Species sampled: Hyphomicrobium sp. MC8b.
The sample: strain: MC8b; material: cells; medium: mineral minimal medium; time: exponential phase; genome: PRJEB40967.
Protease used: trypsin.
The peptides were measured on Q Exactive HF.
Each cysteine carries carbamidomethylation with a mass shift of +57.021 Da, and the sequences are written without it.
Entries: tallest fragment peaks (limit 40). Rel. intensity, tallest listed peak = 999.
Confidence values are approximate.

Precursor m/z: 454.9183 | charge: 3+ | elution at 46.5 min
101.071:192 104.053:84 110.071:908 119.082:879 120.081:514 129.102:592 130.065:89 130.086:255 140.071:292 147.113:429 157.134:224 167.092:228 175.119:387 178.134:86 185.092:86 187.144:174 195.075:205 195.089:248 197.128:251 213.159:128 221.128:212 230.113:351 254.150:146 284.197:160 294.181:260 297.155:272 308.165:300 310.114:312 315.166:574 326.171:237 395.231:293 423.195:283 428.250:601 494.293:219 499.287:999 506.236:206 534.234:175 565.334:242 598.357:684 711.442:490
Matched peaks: {"147.11": "y1 +K", "315.17": "y3 +N[Ammonia-loss]A", "428.25": "y4 +L", "499.29": "y5 +A", "598.36": "y6 +V", "711.44": "y7 +L", "230.11": "b2 +TQ", "129.10": "y1-H2O", "130.09": "y1-NH3", "297.16": "y3-H2O", "326.17": "b3-NH3", "167.09": "internal GH-CO", "195.09": "internal GH", "213.16": "internal LV", "284.20": "internal LVA", "310.11": "internal DGH", "423.20": "internal LDGH", "101.07": "immonium Q", "110.07": "immonium H"}
Sequence: TQLDGHLVALN[Ammonia-loss]AK (prob. 0.75); else anything else (prob. 0.25)
Neutral mass: 1361.733 Da